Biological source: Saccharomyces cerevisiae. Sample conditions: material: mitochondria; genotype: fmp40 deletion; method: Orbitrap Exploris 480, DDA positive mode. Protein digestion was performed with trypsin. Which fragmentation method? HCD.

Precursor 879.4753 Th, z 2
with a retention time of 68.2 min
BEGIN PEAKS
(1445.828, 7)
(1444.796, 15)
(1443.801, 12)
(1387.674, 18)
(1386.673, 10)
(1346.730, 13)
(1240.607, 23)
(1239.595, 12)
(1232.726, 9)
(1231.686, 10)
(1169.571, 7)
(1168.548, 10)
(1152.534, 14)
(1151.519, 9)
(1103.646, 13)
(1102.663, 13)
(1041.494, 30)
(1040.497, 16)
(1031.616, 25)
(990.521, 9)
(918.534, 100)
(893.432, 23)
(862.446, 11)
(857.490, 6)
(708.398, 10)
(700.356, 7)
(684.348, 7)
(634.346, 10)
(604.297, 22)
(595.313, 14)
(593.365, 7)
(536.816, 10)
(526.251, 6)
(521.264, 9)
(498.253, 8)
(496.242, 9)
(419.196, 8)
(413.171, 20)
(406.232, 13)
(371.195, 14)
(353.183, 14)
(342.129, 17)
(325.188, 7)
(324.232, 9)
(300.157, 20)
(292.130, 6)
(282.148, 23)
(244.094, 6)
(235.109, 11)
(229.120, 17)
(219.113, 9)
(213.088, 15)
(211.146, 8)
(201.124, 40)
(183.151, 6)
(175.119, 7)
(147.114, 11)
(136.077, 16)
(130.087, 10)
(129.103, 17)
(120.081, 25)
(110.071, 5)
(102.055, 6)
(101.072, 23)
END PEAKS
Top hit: LSNPDEALPILVEGYK (prob. 0.99)
Modifications: none | Formula: C80H128N18O26 | Mass error: +6.4 ppm | Share of listed intensity explained: 41% | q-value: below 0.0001 | From protein: Sorting assembly machinery 35 kDa subunit (SAM35, P14693) | Protein's organism: Saccharomyces cerevisiae | Neutral mass: 1756.936 Da
Marked peaks:
BEGIN PEAKS
(1445.828, 7) (?)
(1444.796, 15) (y13 isotope)
(1443.801, 12) (y13)
(1387.674, 18) (?)
(1386.673, 10) (?)
(1346.730, 13) (y12)
(1240.607, 23) (?)
(1239.595, 12) (?)
(1232.726, 9) (?)
(1231.686, 10) (y11)
(1169.571, 7) (?)
(1168.548, 10) (?)
(1152.534, 14) (?)
(1151.519, 9) (?)
(1103.646, 13) (?)
(1102.663, 13) (y10)
(1041.494, 30) (?)
(1040.497, 16) (?)
(1031.616, 25) (y9)
(990.521, 9) (?)
(918.534, 100) (y8)
(893.432, 23) (?)
(862.446, 11) (?)
(857.490, 6) (?)
(708.398, 10) (y6)
(700.356, 7) (?)
(684.348, 7) (?)
(634.346, 10) (?)
(604.297, 22) (?)
(595.313, 14) (y5)
(593.365, 7) (?)
(536.816, 10) (?)
(526.251, 6) (internal-PDEAL)
(521.264, 9) (?)
(498.253, 8) (?)
(496.242, 9) (y4)
(419.196, 8) (?)
(413.171, 20) (internal-PDEA)
(406.232, 13) (?)
(371.195, 14) (?)
(353.183, 14) (?)
(342.129, 17) (internal-PDE)
(325.188, 7) (?)
(324.232, 9) (internal-LPI)
(300.157, 20) (?)
(292.130, 6) (?)
(282.148, 23) (?)
(244.094, 6) (?)
(235.109, 11) (?)
(229.120, 17) (?)
(219.113, 9) (?)
(213.088, 15) (?)
(211.146, 8) (?)
(201.124, 40) (b2)
(183.151, 6) (?)
(175.119, 7) (?)
(147.114, 11) (y1)
(136.077, 16) (Y immonium)
(130.087, 10) (y1-NH3)
(129.103, 17) (y1-H2O)
(120.081, 25) (?)
(110.071, 5) (?)
(102.055, 6) (E immonium)
(101.072, 23) (?)
END PEAKS